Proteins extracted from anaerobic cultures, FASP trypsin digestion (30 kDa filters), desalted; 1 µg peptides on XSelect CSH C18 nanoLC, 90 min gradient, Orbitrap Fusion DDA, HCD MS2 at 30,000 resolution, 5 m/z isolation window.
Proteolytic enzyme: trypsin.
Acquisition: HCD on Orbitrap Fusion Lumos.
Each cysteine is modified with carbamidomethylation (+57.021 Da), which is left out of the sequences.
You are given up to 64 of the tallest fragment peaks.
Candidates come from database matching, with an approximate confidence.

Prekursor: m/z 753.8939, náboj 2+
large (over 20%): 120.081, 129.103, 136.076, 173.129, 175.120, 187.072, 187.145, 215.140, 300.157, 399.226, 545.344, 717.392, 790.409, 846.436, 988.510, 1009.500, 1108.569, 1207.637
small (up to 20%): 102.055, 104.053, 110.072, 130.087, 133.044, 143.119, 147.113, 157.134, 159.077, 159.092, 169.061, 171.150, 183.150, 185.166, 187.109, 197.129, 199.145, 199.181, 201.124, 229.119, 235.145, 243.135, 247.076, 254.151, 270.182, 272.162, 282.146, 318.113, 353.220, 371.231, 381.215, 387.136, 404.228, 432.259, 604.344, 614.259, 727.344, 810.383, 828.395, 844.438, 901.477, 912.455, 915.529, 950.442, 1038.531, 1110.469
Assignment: EGIVVYEGDLGSLR - near certain
Calculated mass: 1505.7726 Da | Error: +0.4 ppm | Intensity explained: 54% | Bond coverage: 9 of 13 | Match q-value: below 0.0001 | Precursor neutral mass: 1505.773 Da | Residues whose order the peaks leave open: E1-G2, G8-D9, G11-L13
Interpreted peaks: y1 = 175.12; y4 = 432.26; y5 = 545.34; y7 = 717.39; y8 = 846.44; y9 = 1009.50; y10 = 1108.57; y11 = 1207.64; b2 = 187.07; b3 = 300.16; b4 = 399.23; b7 = 790.41; b2-H2O = 169.06; b3-H2O = 282.15; b4-H2O = 381.22; a1 = 102.06; a2 = 159.08; a3 = 272.16; a4 = 371.23; internal VV-CO = 171.15; internal SL-CO = 173.13; internal VV = 199.15; internal SL = 201.12; internal DL = 229.12; internal GIV = 270.18; immonium Y = 136.08